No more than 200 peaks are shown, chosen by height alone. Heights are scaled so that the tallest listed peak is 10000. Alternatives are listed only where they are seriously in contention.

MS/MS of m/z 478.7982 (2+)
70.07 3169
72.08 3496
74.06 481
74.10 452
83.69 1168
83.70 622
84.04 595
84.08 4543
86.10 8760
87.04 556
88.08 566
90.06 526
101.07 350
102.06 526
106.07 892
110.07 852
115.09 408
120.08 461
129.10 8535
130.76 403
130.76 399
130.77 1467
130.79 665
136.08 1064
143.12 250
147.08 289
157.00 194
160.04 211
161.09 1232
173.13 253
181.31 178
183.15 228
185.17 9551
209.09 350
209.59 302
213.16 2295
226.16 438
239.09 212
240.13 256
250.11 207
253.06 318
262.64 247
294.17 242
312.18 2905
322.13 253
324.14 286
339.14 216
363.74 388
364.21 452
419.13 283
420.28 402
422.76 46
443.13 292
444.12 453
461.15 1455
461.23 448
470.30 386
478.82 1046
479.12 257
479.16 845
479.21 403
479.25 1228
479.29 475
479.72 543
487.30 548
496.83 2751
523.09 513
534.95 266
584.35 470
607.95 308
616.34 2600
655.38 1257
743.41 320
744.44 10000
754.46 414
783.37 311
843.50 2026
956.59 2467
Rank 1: LVKERGLAA
Assignment confidence: very likely, 95%
PTMs: none
Elemental formula: C42H77N13O12
Monoisotopic mass: 955.5815 Da
Explained intensity: 52%
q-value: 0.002
From protein: Dual specificity protein phosphatase 23 (DUSP23, Q9BVJ7)
Residues: 110-118
Taxon: Homo sapiens
Observed mass: 955.582 Da
Fragment matches: 744.44 y7; 185.17 a2; 86.10 L/I immonium; 84.08 K-NH3 immonium; 72.08 V immonium; 616.34 y6; 956.59 parent; 213.16 b2; 843.50 y8; 161.09 y2; 84.04 E-H2O immonium; 487.30 y5; 102.06 E immonium; 90.06 y1; 364.21 y7-NH3 2+; 470.30 b4

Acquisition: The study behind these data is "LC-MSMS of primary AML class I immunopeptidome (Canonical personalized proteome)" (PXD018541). The sample originates from Homo sapiens. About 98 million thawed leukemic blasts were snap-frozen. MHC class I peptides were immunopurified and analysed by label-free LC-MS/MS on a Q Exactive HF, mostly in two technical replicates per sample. Conditions of this sample: material: leukemic blasts; clinical group: acute myeloid leukemia; extract: MHC class I peptides. Was there a digestion step? No, the peptides were measured without protease treatment. The data come from Q Exactive HF.